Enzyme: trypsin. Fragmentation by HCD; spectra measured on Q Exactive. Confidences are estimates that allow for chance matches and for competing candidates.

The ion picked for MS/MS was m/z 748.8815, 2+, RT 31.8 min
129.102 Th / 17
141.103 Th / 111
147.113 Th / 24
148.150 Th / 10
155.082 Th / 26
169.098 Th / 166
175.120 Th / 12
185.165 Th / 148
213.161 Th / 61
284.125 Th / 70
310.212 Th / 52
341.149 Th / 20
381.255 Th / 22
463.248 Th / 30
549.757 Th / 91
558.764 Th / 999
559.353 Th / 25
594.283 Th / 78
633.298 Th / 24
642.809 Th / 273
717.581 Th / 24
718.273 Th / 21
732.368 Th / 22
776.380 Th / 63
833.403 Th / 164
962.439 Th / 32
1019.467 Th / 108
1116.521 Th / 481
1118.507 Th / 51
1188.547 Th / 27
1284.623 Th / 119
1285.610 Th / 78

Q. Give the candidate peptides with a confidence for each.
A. VLPAPGEGPSESTQK, 99%

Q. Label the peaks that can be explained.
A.
147.11 y1
463.25 y4
776.38 y7
833.40 y8
962.44 y9
1019.47 y10
1116.52 y11
558.76 y11++
594.28 y12++
642.81 y13++
213.16 b2
310.21 b3
381.26 b4
129.10 y1-H2O
549.76 y11-H2O++
185.17 a2
141.10 int(PA-CO)
155.08 int(PG)
169.10 int(PA)
284.13 int(PGE)
341.15 int(PGEG)

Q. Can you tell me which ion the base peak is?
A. The m/z 558.764 peak is y11++, meaning the last 11 residues (PGEGPSESTQK), charge 2+.

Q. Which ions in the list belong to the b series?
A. b2, b3 and b4.

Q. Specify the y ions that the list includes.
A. y1, y4, y7, y8, y9, y10, y11, y12 and y13.